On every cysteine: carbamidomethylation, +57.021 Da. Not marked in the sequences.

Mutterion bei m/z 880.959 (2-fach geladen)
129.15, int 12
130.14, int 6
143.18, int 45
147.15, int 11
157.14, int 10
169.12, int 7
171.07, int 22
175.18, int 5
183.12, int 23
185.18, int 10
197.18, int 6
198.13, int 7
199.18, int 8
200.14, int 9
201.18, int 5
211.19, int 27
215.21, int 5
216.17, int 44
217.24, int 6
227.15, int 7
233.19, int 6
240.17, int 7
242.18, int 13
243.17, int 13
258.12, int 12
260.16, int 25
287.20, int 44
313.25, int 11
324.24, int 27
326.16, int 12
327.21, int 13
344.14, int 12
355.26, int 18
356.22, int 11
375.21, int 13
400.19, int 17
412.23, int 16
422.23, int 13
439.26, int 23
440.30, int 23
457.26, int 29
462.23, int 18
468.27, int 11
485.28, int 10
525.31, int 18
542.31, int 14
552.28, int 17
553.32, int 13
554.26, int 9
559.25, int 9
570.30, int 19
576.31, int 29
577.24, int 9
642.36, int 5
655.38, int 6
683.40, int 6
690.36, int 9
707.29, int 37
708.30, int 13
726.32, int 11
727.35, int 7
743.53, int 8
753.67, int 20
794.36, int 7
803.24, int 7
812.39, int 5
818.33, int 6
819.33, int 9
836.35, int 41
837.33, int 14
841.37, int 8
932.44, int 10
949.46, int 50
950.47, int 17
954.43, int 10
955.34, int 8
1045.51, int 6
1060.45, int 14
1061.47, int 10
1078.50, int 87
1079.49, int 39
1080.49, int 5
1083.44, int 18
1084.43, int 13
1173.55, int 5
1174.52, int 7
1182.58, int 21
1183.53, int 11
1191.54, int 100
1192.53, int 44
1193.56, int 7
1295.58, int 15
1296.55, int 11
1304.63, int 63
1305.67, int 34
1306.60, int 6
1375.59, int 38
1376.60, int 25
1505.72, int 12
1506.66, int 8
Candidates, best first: {"GISQALLELEMNSDLK": "99%"}
Calculated mass: 1759.9026 Da
Cleavages seen: 14 of 15
Peptide ends: one end was not made by the enzyme
Order not fixed by the main ion series: G1-I2
Peak annotations: 129.15 -> y1-H2O; 143.18 -> a2; 147.15 -> y1; 171.07 -> b2; 240.17 -> b3-H2O; 242.18 -> y2-H2O; 243.17 -> y2-NH3; 258.12 -> b3; 260.16 -> y2; 375.21 -> y3; 439.26 -> b5-H2O; 457.26 -> b5; 462.23 -> y4; 542.31 -> a6; 552.28 -> b6-H2O; 559.25 -> y5-NH3; 570.30 -> b6; 576.31 -> y5; 577.24 -> y5 13C; 655.38 -> a7; 683.40 -> b7; 690.36 -> y6-NH3; 707.29 -> y6; 708.30 -> y6 13C; 743.53 -> y13-H2O++; 794.36 -> b8-H2O; 812.39 -> b8; 818.33 -> y7-H2O; 819.33 -> y7-NH3; 836.35 -> y7; 837.33 -> y7 13C; 932.44 -> y8-NH3; 949.46 -> y8; 950.47 -> y8 13C; 1060.45 -> y9-H2O; 1078.50 -> y9; 1079.49 -> y9 13C; 1173.55 -> y10-H2O; 1174.52 -> y10-NH3; 1191.54 -> y10; 1192.53 -> y10 13C; 1304.63 -> y11; 1305.67 -> y11 13C; 1375.59 -> y12; 1376.60 -> y12 13C

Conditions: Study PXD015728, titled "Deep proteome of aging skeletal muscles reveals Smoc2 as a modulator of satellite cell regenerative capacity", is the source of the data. The sample comes from Homo sapiens. Cleaved with trypsin. Analysis was carried out on Orbitrap Fusion Lumos. Fragment m/z values are accurate only to about 0.5.